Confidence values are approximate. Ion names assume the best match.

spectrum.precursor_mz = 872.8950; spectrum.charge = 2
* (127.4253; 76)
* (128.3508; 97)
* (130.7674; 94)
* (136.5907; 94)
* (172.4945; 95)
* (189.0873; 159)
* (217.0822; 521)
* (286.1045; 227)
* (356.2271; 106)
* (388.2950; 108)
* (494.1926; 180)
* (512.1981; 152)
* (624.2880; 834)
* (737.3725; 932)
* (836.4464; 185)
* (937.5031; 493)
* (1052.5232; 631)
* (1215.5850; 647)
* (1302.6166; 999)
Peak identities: 1302.62 y11 | 737.37 y6 | 624.29 y5 | 1215.59 y10 | 1052.52 y9 | 217.08 int. SE | 937.50 y8 | 836.45 y7 | 189.09 int. SE-CO | 512.20 b5-H2O
Peptide: EPSESYDTVLGFNMR (0.99)
Modified residues: none
Elemental formula: C75H113N19O27S
Theoretical neutral mass: 1743.7774 Da
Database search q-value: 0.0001

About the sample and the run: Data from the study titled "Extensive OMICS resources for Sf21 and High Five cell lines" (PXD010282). Species in the dataset: Spodoptera frugiperda and Trichoplusia ni. Recorded for this sample: strain: High Five; material: cells; extract: tryptic peptides, high pH reversed-phase prefractionated; method: MaxQuant Andromeda peak list, HCD FTMS. Cleavage enzyme: trypsin. Peaks come from MaxQuant's processed lists, in which most multiply charged fragments are given as 1+.